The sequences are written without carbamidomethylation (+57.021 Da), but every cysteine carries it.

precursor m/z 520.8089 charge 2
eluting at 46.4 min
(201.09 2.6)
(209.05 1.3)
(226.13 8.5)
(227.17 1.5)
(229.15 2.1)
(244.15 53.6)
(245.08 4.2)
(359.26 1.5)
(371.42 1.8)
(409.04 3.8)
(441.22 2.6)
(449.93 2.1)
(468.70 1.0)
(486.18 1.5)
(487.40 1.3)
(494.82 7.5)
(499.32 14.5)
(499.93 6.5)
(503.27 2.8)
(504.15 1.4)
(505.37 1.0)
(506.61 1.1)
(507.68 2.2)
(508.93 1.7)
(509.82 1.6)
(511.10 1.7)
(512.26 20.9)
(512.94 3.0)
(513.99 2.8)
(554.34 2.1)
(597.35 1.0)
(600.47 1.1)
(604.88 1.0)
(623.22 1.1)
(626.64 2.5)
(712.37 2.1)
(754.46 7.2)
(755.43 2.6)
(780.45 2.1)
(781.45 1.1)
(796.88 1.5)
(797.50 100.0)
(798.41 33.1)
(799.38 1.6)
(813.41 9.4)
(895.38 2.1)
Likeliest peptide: [Carbamyl]-VGQLLKDPK
Estimated probability: 90%
PTMs: carbamylation on the N-terminus | Precursor error: +0.6 ppm | Share of listed intensity explained: 62% | Cleavages seen: 4 of 8 | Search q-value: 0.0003 | Source protein: ATP synthase peripheral stalk subunit OSCP, mitochondrial (Atp5po, Q9DB20) | Order taken from the database: G2-L4, K6-D7, P8-K9
Interpreted peaks:
797.50,b7
244.15,y2
798.41,b7 M+1
226.13,y2-18
441.22,b4
554.34,b5
780.45,b7-17
449.93,y8(2+)
781.45,b7-17 M+1

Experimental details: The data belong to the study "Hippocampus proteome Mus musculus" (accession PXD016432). The analysed material came from Mus musculus. Digestion enzyme: trypsin. Acquisition details: instrument Orbitrap Fusion ETD, fragmentation CID. Expect fragment mass errors of up to 0.5 m/z.